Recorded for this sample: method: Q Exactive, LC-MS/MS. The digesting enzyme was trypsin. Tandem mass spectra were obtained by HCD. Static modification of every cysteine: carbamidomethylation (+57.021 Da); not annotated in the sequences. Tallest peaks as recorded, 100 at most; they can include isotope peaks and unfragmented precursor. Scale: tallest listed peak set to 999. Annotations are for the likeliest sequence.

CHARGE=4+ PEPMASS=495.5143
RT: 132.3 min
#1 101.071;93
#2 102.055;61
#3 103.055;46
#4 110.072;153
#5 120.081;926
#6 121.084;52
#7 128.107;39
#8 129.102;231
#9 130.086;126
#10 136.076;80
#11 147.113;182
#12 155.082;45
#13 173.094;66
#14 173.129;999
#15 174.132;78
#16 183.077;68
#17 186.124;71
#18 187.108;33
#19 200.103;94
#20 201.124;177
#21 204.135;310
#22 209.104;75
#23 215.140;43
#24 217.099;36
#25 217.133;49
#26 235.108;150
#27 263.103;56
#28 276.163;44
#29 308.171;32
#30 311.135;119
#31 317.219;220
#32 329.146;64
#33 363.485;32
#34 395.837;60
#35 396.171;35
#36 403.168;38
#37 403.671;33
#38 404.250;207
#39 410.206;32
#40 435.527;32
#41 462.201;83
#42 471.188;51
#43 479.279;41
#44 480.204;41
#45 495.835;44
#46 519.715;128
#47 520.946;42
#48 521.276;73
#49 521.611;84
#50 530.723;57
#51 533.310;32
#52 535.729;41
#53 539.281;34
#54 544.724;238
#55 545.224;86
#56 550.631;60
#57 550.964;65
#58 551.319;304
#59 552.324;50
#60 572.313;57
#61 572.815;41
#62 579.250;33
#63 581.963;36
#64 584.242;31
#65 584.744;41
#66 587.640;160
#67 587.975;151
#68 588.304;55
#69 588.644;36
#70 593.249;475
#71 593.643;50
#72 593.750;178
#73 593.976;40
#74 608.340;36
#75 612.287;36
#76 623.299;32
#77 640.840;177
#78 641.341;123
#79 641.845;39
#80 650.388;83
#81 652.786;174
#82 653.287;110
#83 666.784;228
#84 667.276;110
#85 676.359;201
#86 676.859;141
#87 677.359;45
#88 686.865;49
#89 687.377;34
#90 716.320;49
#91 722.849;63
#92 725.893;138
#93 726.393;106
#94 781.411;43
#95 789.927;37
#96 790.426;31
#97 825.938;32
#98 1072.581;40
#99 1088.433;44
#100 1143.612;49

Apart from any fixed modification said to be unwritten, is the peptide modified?
Negative.

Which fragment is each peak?
y(1) at 147.113, y(2) at 204.135, y(3) at 317.219, y(8)++ at 479.279, y(9) at 1072.581, y(10) at 1143.612, y(10)++ at 572.313, y(11)++ at 640.840, y(12)++ at 676.359, y(13)++ at 725.893, y(14)++ at 789.927, y(15)+++ at 550.631, y(16)+++ at 593.643, b(2) at 201.124, y(1)-H2O at 129.102, y(1)-NH3 at 130.086, y(2)-H2O at 186.124, y(2)-NH3 at 187.108, y(14)-NH3++ at 781.411, b(8)-NH3++ at 410.206, a(2) at 173.129, internal VAH at 308.171, internal EAQ-H2O at 311.135, internal EAQ at 329.146, imm(Q) at 101.071, imm(E) at 102.055, imm(H) at 110.072, a(2) isotope at 174.132, y(15)+++ isotope at 550.964, y(10)++ isotope at 572.815, y(16)+++ isotope at 593.976, y(11)++ isotope at 641.341, y(11)++ 2nd isotope at 641.845, y(12)++ isotope at 676.859, y(12)++ 2nd isotope at 677.359, y(13)++ isotope at 726.393, y(14)++ isotope at 790.426

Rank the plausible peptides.
1. SLEAQVAHADQQLRDLGK (confident)

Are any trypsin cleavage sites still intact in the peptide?
1 left uncut: after R14.